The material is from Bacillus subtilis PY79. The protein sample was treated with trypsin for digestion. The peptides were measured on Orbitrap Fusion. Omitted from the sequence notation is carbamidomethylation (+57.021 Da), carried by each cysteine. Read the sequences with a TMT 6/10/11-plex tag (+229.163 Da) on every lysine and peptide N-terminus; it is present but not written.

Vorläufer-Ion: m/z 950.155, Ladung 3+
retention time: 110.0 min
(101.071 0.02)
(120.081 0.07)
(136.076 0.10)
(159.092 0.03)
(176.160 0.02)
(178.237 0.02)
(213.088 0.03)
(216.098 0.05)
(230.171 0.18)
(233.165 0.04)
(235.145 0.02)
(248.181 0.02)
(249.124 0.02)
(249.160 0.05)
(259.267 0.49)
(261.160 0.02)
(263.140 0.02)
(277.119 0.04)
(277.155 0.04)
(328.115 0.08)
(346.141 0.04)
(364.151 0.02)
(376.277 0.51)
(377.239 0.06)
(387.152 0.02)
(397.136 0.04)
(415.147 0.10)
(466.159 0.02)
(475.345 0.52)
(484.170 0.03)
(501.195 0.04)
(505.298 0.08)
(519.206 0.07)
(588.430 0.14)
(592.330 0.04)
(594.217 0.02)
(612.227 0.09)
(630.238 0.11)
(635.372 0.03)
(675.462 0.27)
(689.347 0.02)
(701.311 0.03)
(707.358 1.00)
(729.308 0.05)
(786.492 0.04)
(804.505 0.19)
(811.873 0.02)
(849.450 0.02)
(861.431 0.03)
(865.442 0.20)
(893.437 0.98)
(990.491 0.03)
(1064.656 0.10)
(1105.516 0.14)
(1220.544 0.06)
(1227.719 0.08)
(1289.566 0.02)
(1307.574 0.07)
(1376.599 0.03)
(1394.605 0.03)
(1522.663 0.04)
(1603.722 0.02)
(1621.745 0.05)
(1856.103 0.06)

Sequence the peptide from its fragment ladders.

Given a precursor m/z of 950.155 and a charge of 3+, the neutral mass equals 2847.443 Da.

The y series goes from the C-terminus, and its starting value is water plus a proton (19.018):
y1 376.277: +357.259 = K(+229.16)
y2 475.345: +99.068 = V
y3 588.430: +113.085 = L/I
y4 675.462: +87.032 = S
y5 804.505: +129.043 = E
y7 1064.656: +260.151 = a gap, perhaps F + L/I
y8 1227.719: +163.063 = Y
Step from the last y ion to MH+: 1620.73 = a stretch of undetermined residues

b series, read from the N-terminus, beginning at a proton (1.007):
b1 377.239: +376.232 = F with the terminal +229.16
b2 505.298: +128.059 = Q
b3 592.330: +87.032 = S
b4 707.358: +115.028 = D
b5 893.437: +186.079 = W
b6 990.491: +97.054 = P
b7 1105.516: +115.025 = tentatively D
b8 1220.544: +115.028 = tentatively D
b9 1307.574: +87.030 = S
b10 1394.605: +87.031 = S
b11 1522.663: +128.058 = Q
b12 1621.745: +99.082 = V

What the steps support is FQSDWP(115.025 Da)(115.028 Da)SSQVY(260.151 Da)ESLVK; they leave the rest open. Leu and Ile weigh the same, so both are written L.

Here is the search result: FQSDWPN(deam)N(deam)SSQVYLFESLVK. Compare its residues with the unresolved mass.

N(deam) weighs 115.027, for the gap of 115.025.
N(deam) weighs 115.027, for the gap of 115.028.
LF weighs 260.152, for the gap of 260.151.
The peptide's calculated mass is 2847.437 Da.

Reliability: 99%
Peak assignments: 101.071 [imm. Q]; 120.081 [imm. F]; 136.076 [imm. Y]; 159.092 [imm. W]; 213.088 [internal-PN(deam)]; 216.098 [internal-QS]; 230.171 [cleaved tag]; 233.165 [internal-LF-CO]; 235.145 [internal-VY-CO]; 249.124 [internal-FE-CO]; 249.160 [internal-YL-CO]; 261.160 [internal-LF]; 263.140 [internal-VY]; 277.119 [internal-FE]; 277.155 [internal-YL]; 328.115 [internal-PN(deam)N(deam)]; 346.141 [internal-FES-H2O]; 364.151 [internal-FES]; 376.277 [y1+]; 377.239 [b1+]; 415.147 [internal-PN(deam)N(deam)S]; 475.345 [y2+]; 505.298 [b2+]; 588.430 [y3+]; 592.330 [b3+]; 630.238 [internal-PN(deam)N(deam)SSQ]; 675.462 [y4+]; 689.347 [b4-H2O+]; 707.358 [b4+]; 786.492 [y5-H2O+]; 804.505 [y5+]; 865.442 [a5+]; 893.437 [b5+]; 990.491 [b6+]; 1064.656 [y7+]; 1105.516 [b7+]; 1220.544 [b8+]; 1227.719 [y8+]; 1289.566 [b9-H2O+]; 1307.574 [b9+]; 1376.599 [b10-H2O+]; 1394.605 [b10+]; 1522.663 [b11+]; 1603.722 [b12-H2O+]; 1621.745 [b12+]